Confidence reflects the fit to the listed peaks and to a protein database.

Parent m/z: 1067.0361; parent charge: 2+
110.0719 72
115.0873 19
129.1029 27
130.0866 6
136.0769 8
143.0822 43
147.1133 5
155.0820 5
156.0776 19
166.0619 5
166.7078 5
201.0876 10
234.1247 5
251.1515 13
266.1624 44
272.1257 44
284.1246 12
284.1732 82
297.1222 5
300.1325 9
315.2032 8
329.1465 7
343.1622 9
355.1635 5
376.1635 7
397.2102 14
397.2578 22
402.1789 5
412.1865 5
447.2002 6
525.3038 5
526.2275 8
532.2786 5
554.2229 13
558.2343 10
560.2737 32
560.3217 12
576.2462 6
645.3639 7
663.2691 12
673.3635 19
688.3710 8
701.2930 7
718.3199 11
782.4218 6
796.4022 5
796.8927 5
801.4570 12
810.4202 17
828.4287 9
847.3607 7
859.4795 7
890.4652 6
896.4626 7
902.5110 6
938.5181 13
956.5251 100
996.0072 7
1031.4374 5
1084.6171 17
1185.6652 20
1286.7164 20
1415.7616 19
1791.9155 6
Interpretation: AAEAGGNFETTKPGELYIHK (0.99)
PTMs: none
Intensity explained: 78%
Cleavages seen: 13 of 19
Taxon: Homo sapiens
Precursor neutral mass: 2132.058 Da
Order not shown by the fragments: G5-F8, G14-L16
Annotated peaks: 110.0719 (imm H), 115.0873 (a_2), 129.1029 (y_1-H2O), 130.0866 (y_1-NH3), 136.0769 (imm Y), 143.0822 (b_2), 147.1133 (y_1), 155.0820 (int(PG)), 201.0876 (int(AE)), 251.1515 (int(IH)), 266.1624 (y_2-H2O), 272.1257 (b_3), 284.1246 (int(PGE)), 284.1732 (y_2), 300.1325 (int(AGGN)), 329.1465 (int(AEAG)), 343.1622 (b_4), 376.1635 (int(GGNF)), 397.2102 (int(PGEL)), 397.2578 (y_3), 554.2229 (b_7-NH3), 560.2737 (int(PGELY)), 560.3217 (y_4), 673.3635 (int(PGELYI)), 701.2930 (b_8-NH3), 718.3199 (b_8), 847.3607 (b_9), 859.4795 (y_7), 938.5181 (y_8-H2O), 956.5251 (y_8), 996.0072 (y_18++), 1084.6171 (y_9), 1185.6652 (y_10), 1286.7164 (y_11), 1415.7616 (y_12)

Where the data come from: The sample was obtained from Homo sapiens. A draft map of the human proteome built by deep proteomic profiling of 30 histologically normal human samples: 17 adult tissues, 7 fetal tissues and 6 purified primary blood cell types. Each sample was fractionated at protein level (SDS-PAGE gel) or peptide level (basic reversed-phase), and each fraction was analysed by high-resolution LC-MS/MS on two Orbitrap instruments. Sample details: clinical group: histologically normal; time: adult; material: heart; extract: basic reversed-phase peptide fractionation; method: basic reversed-phase fractionation, LTQ Orbitrap Velos; fraction: 15. Method used for fragmentation: HCD.